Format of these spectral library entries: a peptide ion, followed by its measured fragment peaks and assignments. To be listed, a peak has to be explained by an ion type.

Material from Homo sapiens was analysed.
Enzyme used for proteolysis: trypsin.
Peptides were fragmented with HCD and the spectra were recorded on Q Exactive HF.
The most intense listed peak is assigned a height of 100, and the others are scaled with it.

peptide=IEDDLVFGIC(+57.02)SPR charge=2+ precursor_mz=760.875
1. 120.081 <14> <F immonium>
2. 133.043 <2> <C(cam) immonium>
3. 171.113 <2> <internal-GI>
4. 175.119 <9> <y1>
5. 185.164 <6> <internal-LV-CO>
6. 201.123 <6> <internal-DL-CO>
7. 213.159 <7> <internal-LV>
8. 215.139 <25> <a2>
9. 229.118 <10> <internal-DL>
10. 243.134 <23> <b2>
11. 255.145 <7> <y2-NH3>
12. 272.170 <8> <y2>
13. 328.188 <3> <internal-DLV>
14. 342.092 <3> <internal-EDD-H2O>
15. 344.145 <13> <internal-DDL>
16. 358.161 <4> <b3>
17. 359.203 <10> <y3>
18. 360.104 <18> <internal-EDD>
19. 443.212 <4> <internal-DDLV>
20. 445.193 <7> <a4>
21. 455.178 <9> <b4-H2O>
22. 473.187 <28> <b4>
23. 502.208 <3> <y4-NH3>
24. 519.234 <16> <y4>
25. 558.274 <9> <a5>
26. 586.273 <3> <b5>
27. 632.316 <9> <y5>
28. 689.341 <49> <y6>
29. 836.408 <100> <y7>
30. 935.473 <54> <y8>
31. 1048.564 <13> <y9>
32. 1163.587 <9> <y10>
33. 1278.622 <26> <y11>
34. 1407.665 <3> <y12>
Probability correct: 99%

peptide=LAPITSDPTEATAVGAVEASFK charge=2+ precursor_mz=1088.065
1. 183.149 <51> <internal-PI-CO>
2. 185.129 <3> <b2>
3. 211.144 <38> <internal-PI>
4. 215.139 <7> <internal-IT>
5. 277.155 <7> <y2-NH3>
6. 282.181 <21> <b3>
7. 294.181 <24> <y2>
8. 304.114 <3> <internal-TSD>
9. 312.191 <27> <internal-PIT>
10. 328.153 <5> <internal-PTE>
11. 381.213 <13> <y3>
12. 383.230 <3> <internal-APIT>
13. 452.250 <16> <y4>
14. 496.313 <3> <b5>
15. 514.251 <72> <internal-PITSD>
16. 563.281 <3> <y5-H2O>
17. 581.294 <17> <y5>
18. 680.364 <15> <y6>
19. 739.383 <5> <y15²⁺>
20. 751.398 <8> <y7>
21. 808.420 <43> <y8>
22. 907.490 <21> <y9>
23. 978.524 <21> <y10>
24. 986.996 <3> <y20-H2O²⁺>
25. 995.998 <13> <y20²⁺>
26. 1079.573 <23> <y11>
27. 1150.611 <22> <y12>
28. 1279.659 <10> <y13>
29. 1380.704 <9> <y14>
30. 1477.754 <100> <y15>
31. 1592.783 <17> <y16>
32. 1661.796 <5> <y17-H2O>
33. 1679.812 <21> <y17>
34. 1780.869 <23> <y18>
Probability correct: 99%

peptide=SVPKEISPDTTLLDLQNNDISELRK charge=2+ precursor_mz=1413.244
1. 226.155 <58> <internal-PK>
2. 337.186 <8> <internal-PKE-H2O>
3. 355.199 <29> <internal-PKE>
4. 416.297 <15> <y3>
5. 458.263 <5> <internal-KEIS>
6. 523.292 <6> <b5-H2O>
7. 541.299 <27> <b5>
8. 555.312 <56> <internal-PKEIS>
9. 632.371 <14> <y5>
10. 654.376 <27> <b6>
11. 723.405 <7> <b7-H2O>
12. 741.413 <17> <b7>
13. 745.456 <34> <y6>
14. 953.487 <7> <b9>
15. 1088.558 <8> <y9>
16. 1199.618 <9> <y10-NH3>
17. 1216.629 <8> <y10>
18. 1311.693 <26> <y11-H2O>
19. 1320.195 <100> <y23²⁺>
20. 1329.703 <50> <y11>
21. 1404.739 <23> <p-NH3²⁺>
22. 1444.734 <30> <y12>
23. 1496.773 <19> <b14>
24. 1557.814 <19> <y13>
25. 1670.918 <16> <y14>
26. 1873.020 <39> <y16>
27. 1988.004 <9> <y17>
28. 2068.086 <7> <y18-NH3>
29. 2085.095 <94> <y18>
30. 2172.136 <67> <y19>
31. 2285.201 <21> <y20>
Probability correct: 99%

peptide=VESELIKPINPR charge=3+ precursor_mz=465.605
1. 102.055 <19> <E immonium>
2. 158.093 <8> <y1-NH3>
3. 175.120 <17> <y1>
4. 201.123 <41> <a2>
5. 229.117 <14> <b2>
6. 272.172 <7> <y2>
7. 328.113 <9> <internal-ESE-H2O>
8. 330.166 <29> <internal-SEL>
9. 346.124 <13> <internal-ESE>
10. 362.727 <14> <y6²⁺>
11. 386.214 <4> <y3>
12. 459.211 <4> <internal-ESEL>
13. 583.849 <17> <y10²⁺>
14. 596.352 <100> <y5>
15. 648.368 <9> <y11²⁺>
16. 724.447 <48> <y6>
17. 837.528 <24> <y7>
Probability correct: 99%